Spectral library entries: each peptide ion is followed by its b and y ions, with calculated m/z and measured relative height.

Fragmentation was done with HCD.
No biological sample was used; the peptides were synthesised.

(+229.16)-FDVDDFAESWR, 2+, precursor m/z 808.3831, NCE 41
175.1190 / 66 y1+; 361.1983 / 13 y2+; 377.2386 / 19 b1+; 448.2303 / 42 y3+;
492.2656 / 71 b2+; 577.2729 / 5 y4+; 591.3340 / 14 b3+; 648.3100 / 7 y5+;
706.3609 / 35 b4+; 795.3784 / 71 y6+; 821.3879 / 100 b5+; 910.4053 / 37 y7+;
968.4563 / 27 b6+; 1025.4323 / 8 y8+; 1039.4934 / 16 b7+; 1124.5007 / 26 y9+;
1168.5360 / 9 b8+; 1239.5277 / 9 y10+; 1255.5680 / 4 b9+

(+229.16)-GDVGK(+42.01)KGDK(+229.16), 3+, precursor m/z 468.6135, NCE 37
287.1917 / 1 b1+; 338.7132 / 7 y4++; 376.2757 / 75 y1+; 402.2186 / 40 b2+;
423.7660 / 4 y5++; 428.7581 / 2 b6++; 452.2767 / 7 y6++; 457.2689 / 3 b7++;
491.3027 / 16 y2+; 501.2870 / 9 b3+; 501.8109 / 13 y7++; 548.3242 / 100 y3+;
558.3085 / 18 b4+; 559.3243 / 5 y8++; 676.4191 / 16 y4+; 728.4140 / 10 b5+;
846.5247 / 2 y5+; 856.5090 / 2 b6+; 903.5461 / 4 y6+

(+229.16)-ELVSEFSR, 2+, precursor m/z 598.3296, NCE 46
175.1190 / 99 y1+; 262.1510 / 17 y2+; 359.2128 / 100 b1+; 409.2194 / 37 y3+;
472.2969 / 94 b2+; 538.2620 / 6 y4+; 571.3653 / 62 b3+; 625.2940 / 12 y5+;
658.3973 / 49 b4+; 724.3624 / 13 y6+; 787.4399 / 25 b5+; 837.4465 / 26 y7+

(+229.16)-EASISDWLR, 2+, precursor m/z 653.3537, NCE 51
175.1190 / 100 y1+; 288.2030 / 12 y2+; 359.2128 / 56 b1+; 395.2163 / 1 y6++;
430.2499 / 41 b2+; 474.2823 / 36 y3+; 517.2819 / 66 b3+; 589.3093 / 1 y4+;
630.3660 / 11 b4+; 676.3413 / 2 y5+; 717.3980 / 7 b5+; 832.4250 / 22 b6+;
947.4945 / 1 y8+

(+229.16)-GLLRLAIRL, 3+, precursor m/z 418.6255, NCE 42
132.1019 / 10 y1+; 287.1917 / 54 b1+; 288.2030 / 22 y2+; 335.2341 / 40 b4++;
371.2583 / 7 y6++; 391.7761 / 11 b5++; 400.2757 / 100 b2+; 401.2871 / 19 y3+;
427.2947 / 40 b6++; 427.8004 / 18 y7++; 472.3242 / 79 y4+; 513.3598 / 32 b3+;
585.4083 / 32 y5+; 782.5450 / 5 b5+

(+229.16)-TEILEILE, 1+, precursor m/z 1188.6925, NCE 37
261.1445 / 1 y2+; 331.2179 / 18 b1+; 460.2605 / 100 b2+; 573.3445 / 57 b3+;
686.4286 / 44 b4+; 815.4712 / 72 b5+; 928.5552 / 12 b6+; 1041.6393 / 2 b7+

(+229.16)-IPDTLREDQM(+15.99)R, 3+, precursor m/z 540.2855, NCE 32
175.1190 / 14 y1+; 343.2543 / 33 b1+; 450.2129 / 14 y3+; 463.2870 / 5 b6++;
532.7613 / 62 y8++; 555.3340 / 100 b3+; 585.3218 / 81 b8++; 638.8011 / 10 y10++;
649.3511 / 24 b9++; 656.3817 / 24 b4+; 694.2825 / 5 y5+; 722.8688 / 10 b10++

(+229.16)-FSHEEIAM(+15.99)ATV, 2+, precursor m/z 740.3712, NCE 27
219.1339 / 6 y2+; 290.1711 / 2 y3+; 377.2386 / 1 b1+; 430.2110 / 24 b5++;
437.2065 / 6 y4+; 464.2707 / 1 b2+; 486.7531 / 21 b6++; 508.2436 / 5 y5+;
522.2716 / 49 b7++; 595.7893 / 100 b8++; 601.3296 / 5 b3+; 631.3079 / 72 b9++;
681.8317 / 33 b10++; 730.3721 / 5 b4+; 859.4147 / 14 b5+; 972.4988 / 23 b6+;
1043.5359 / 18 b7+; 1190.5713 / 4 b8+; 1261.6084 / 2 b9+

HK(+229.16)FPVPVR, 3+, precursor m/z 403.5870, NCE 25
175.1190 / 27 y1+; 248.1657 / 83 b2++; 284.1843 / 10 y5++; 321.6999 / 83 b3++;
357.7185 / 6 y6++; 370.2263 / 3 b4++; 371.2401 / 29 y3+; 419.7605 / 13 b5++;
468.2869 / 2 b6++; 470.3085 / 6 y4+; 495.3241 / 10 b2+; 517.8210 / 2 b7++;
536.3475 / 31 y7++; 567.3613 / 100 y5+; 642.3925 / 4 b3+; 714.4297 / 45 y6+

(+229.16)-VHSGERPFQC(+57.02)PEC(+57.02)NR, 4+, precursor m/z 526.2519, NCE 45
175.1190 / 52 y1+; 225.0999 / 4 y3++; 233.6524 / 28 b2++; 277.1684 / 10 b3++;
289.1619 / 12 y2+; 299.1698 / 4 b6+++; 305.6791 / 7 b4++; 329.2386 / 100 b1+;
331.5207 / 3 b7+++; 338.1476 / 7 y5++; 370.2004 / 4 b5++; 380.5435 / 5 b8+++;
423.2297 / 3 b9+++; 448.2510 / 21 b6++; 449.1925 / 50 y3+; 466.2975 / 31 b2+;
496.7774 / 9 b7++; 570.3116 / 22 b8++; 578.2351 / 37 y4+; 610.3510 / 3 b4+;
634.3409 / 21 b9++; 675.2879 / 82 y5+; 739.3936 / 9 b5+; 835.3185 / 13 y6+;
963.3771 / 3 y7+; 1207.4983 / 7 y9+

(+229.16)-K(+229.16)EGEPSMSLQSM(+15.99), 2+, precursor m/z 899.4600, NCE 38
166.0532 / 47 y1+; 253.0853 / 56 y2+; 381.1439 / 6 y3+; 494.2279 / 1 y4+;
543.8134 / 69 b6++; 587.4281 / 28 b1+; 609.3337 / 60 b7++; 652.8497 / 100 b8++;
709.3917 / 22 b9++; 716.4707 / 20 b2+; 773.4210 / 12 b10++; 816.9370 / 4 b11++;
902.5347 / 53 b4+; 999.5875 / 3 b5+; 1086.6195 / 12 b6+; 1217.6600 / 9 b7+;
1304.6920 / 13 b8+; 1417.7761 / 4 b9+; 1545.8347 / 2 b10+

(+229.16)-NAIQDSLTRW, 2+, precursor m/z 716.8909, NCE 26
205.0972 / 1 y1+; 344.2131 / 11 b1+; 415.2502 / 12 b2+; 462.2459 / 3 y3+;
528.3343 / 15 b3+; 575.3300 / 3 y4+; 614.8460 / 44 b9++; 656.3929 / 8 b4+;
662.3621 / 97 y5+; 771.4199 / 100 b5+; 777.3890 / 6 y6+; 858.4518 / 9 b6+;
905.4476 / 14 y7+; 1018.5316 / 9 y8+; 1072.5836 / 6 b8+; 1089.5687 / 14 y9+